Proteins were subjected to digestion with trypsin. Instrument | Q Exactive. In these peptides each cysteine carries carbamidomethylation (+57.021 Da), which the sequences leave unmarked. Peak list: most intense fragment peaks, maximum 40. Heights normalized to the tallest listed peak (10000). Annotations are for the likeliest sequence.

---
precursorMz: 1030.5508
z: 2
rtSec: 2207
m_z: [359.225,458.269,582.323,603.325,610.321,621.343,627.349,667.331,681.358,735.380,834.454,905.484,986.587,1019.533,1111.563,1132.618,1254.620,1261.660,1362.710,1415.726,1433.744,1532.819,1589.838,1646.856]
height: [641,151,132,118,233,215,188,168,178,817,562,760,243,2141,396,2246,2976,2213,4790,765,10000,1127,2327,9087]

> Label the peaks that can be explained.
603.33 y5-H2O | 610.32 b7-NH3 | 621.34 y5 | 627.35 b7 | 681.36 b8-NH3 | 735.38 y6 | 834.45 y7 | 905.48 y8 | 1019.53 y9 | 1132.62 y10 | 1261.66 y11 | 1362.71 y12 | 1415.73 y13-H2O | 1433.74 y13 | 1532.82 y14 | 1589.84 y15 | 1646.86 y16

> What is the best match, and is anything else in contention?
LNSVGGVATEINAVNYVSPR (confident)

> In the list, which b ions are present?
b7.

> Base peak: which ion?
The m/z 1433.744 peak is y13, meaning the last 13 residues (ATEINAVNYVSPR), charge 1+.

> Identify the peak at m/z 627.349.
The peak at m/z 627.349 is b7: the first 7 residues (LNSVGGV), charge 1+.